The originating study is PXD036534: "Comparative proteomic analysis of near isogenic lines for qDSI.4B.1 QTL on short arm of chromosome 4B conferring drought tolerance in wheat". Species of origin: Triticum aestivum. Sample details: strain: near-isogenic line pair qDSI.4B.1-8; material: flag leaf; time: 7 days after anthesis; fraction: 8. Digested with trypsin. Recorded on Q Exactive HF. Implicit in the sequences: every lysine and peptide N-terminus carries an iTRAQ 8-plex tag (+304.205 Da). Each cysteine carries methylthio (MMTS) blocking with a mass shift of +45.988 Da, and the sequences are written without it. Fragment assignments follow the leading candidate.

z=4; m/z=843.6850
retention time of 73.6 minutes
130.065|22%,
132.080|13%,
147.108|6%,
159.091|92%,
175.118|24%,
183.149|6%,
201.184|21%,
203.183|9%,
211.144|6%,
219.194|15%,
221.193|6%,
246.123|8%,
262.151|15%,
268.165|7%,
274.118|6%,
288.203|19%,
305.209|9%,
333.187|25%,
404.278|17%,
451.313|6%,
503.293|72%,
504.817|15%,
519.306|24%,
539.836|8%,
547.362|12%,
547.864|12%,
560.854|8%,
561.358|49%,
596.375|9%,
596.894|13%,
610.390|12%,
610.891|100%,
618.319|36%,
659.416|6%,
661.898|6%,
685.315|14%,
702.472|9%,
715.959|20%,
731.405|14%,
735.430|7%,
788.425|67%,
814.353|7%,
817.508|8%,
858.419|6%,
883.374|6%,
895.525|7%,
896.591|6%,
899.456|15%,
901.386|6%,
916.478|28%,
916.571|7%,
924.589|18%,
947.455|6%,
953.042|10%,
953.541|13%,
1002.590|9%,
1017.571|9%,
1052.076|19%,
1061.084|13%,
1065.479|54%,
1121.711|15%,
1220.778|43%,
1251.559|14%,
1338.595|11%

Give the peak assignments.
Imm-W = 159.091, y1 = 175.118, PL-CO internal = 183.149, PL internal = 211.144, SW-CO internal = 246.123, y2 = 262.151, SW internal = 274.118, whole tag = 305.209, y3 = 333.187, b1 = 404.278, y5 = 503.293, b4²⁺ = 504.817, b2 = 519.306, b5²⁺ = 561.358, b6²⁺ = 610.891, y6 = 618.319, b7²⁺ = 659.416, b8²⁺ = 715.959, y7 = 731.405, y8 = 788.425, y16-H2O²⁺ = 883.374, b12²⁺ = 895.525, y9-NH3 = 899.456, y9 = 916.478, b13²⁺ = 953.042, b13²⁺ 13C = 953.541, b14²⁺ = 1017.571, b15-H2O²⁺ = 1052.076, b15²⁺ = 1061.084, y10 = 1065.479, b5 = 1121.711, b6 = 1220.778, y11 = 1251.559, y12 = 1338.595

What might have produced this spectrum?
VDKGLVPLTGSNDESWCQGLDGLASR (almost certain, 99%)